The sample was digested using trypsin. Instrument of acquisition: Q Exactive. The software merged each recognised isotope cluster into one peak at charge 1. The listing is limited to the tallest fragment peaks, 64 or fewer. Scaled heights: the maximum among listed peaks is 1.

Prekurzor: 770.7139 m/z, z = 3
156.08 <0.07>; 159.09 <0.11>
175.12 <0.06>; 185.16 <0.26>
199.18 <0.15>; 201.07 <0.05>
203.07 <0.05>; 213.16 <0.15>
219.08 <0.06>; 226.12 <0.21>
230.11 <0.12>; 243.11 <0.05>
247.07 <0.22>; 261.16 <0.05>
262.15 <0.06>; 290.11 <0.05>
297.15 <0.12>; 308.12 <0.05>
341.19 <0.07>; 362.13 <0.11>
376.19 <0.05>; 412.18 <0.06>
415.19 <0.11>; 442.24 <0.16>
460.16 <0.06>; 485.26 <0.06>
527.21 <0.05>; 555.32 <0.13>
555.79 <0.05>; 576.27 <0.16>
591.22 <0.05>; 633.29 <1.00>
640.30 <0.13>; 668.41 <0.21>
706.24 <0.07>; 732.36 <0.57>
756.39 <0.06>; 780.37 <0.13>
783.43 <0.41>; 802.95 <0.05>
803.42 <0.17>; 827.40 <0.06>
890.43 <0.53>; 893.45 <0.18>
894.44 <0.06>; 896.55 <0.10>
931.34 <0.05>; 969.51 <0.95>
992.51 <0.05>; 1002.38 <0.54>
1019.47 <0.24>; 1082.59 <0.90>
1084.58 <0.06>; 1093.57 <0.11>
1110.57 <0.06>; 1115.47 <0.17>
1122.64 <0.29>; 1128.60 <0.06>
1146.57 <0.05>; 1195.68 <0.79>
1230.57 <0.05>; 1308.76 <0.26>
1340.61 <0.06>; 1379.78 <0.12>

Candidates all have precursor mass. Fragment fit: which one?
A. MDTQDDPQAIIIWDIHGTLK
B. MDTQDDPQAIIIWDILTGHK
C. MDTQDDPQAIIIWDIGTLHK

The answer is B, MDTQDDPQAIIIWDILTGHK.

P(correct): 90%
Marked peaks:
y3: 341.19
y4: 442.24
y5: 555.32
y6: 668.41
y7: 783.43
y8: 969.51
y8++: 485.26
y9: 1082.59
y10: 1195.68
y11: 1308.76
y12: 1379.78
y14++: 802.95
b2: 247.07
b5: 591.22
b6: 706.24
b8: 931.34
b9: 1002.38
b10: 1115.47
a2: 219.08
int. PQ: 226.12
int. TQ: 230.11
int. PQA: 297.15
int. DPQA: 412.18
int. IWD: 415.19
int. DTQD: 460.16
imm(W): 159.09